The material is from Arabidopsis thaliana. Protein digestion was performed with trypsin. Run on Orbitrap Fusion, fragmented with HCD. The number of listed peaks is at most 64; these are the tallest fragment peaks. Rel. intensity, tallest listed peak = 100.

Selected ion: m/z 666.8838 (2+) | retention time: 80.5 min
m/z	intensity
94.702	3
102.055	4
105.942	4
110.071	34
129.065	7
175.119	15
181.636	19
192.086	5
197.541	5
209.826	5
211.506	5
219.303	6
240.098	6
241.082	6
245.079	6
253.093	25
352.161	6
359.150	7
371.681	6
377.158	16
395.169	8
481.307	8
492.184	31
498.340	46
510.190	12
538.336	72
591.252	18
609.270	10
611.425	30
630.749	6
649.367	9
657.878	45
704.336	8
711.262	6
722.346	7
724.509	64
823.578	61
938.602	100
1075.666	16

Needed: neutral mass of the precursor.
By the relation M = (m/z − 1.00728) × 2, M is 1331.753 Da.

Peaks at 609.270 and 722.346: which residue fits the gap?
The residue mass of leucine or isoleucine (L/I) is 113.084, which matches the gap of 113.076.

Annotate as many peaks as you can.
* 175.119 = y1
* 498.340 = y4
* 611.425 = y5
* 724.509 = y6
* 823.578 = y7
* 938.602 = y8
* 1075.666 = y9
* 538.336 = y9(2+)
* 395.169 = b3
* 510.190 = b4
* 609.270 = b5
* 722.346 = b6
* 240.098 = b2-H2O
* 241.082 = b2-NH3
* 377.158 = b3-H2O
* 492.184 = b4-H2O
* 591.252 = b5-H2O
* 704.336 = b6-H2O
* 102.055 = a1
* 657.878 = parent-H2O(2+)
* 253.093 = HD internal
* 352.161 = HDV internal
* 110.071 = immonium H

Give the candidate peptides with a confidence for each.
EQHDVLLPLIR, secure